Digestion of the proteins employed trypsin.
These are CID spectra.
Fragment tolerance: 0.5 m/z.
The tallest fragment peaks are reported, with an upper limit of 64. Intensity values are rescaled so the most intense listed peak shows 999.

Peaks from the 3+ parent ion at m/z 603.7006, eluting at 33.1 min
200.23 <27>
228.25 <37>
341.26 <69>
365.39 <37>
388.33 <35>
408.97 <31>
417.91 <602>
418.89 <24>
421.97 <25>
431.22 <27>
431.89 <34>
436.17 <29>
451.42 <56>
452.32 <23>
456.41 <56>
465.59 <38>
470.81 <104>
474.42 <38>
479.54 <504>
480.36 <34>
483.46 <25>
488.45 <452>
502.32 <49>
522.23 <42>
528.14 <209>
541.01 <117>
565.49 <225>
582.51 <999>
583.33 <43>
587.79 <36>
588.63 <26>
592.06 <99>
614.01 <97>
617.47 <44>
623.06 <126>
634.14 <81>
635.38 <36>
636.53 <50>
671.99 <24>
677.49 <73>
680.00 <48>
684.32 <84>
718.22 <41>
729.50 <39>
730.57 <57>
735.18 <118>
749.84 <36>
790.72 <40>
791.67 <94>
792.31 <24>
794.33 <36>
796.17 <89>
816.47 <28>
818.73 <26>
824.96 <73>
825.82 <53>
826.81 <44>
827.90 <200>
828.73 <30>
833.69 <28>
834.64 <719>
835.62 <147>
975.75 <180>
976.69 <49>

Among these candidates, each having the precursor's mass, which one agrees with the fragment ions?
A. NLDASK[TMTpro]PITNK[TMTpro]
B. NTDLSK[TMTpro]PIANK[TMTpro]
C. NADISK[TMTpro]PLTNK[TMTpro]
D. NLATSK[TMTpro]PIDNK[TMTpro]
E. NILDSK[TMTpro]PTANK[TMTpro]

E
Matches among the b and y ions: 6 for A, 7 for B, 4 for C, 6 for D and 17 for E.

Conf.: 0.99
Labelled peaks:
* 451.42 = y1
* 565.49 = y2
* 636.53 = y3
* 834.64 = y5
* 417.91 = y5^2
* 634.14 = y6^2
* 677.49 = y7^2
* 735.18 = y8^2
* 791.67 = y9^2
* 228.25 = b2
* 341.26 = b3
* 456.41 = b4
* 975.75 = b6
* 488.45 = b6^2
* 623.06 = b9^2
* 680.00 = b10^2
* 479.54 = b6-18^2
* 614.01 = b9-18^2
* 200.23 = a2
* 528.14 = b7-18^2 or y9^3
* 452.32 = y1 iso1
* 835.62 = y5 iso1
* 976.69 = b6 iso1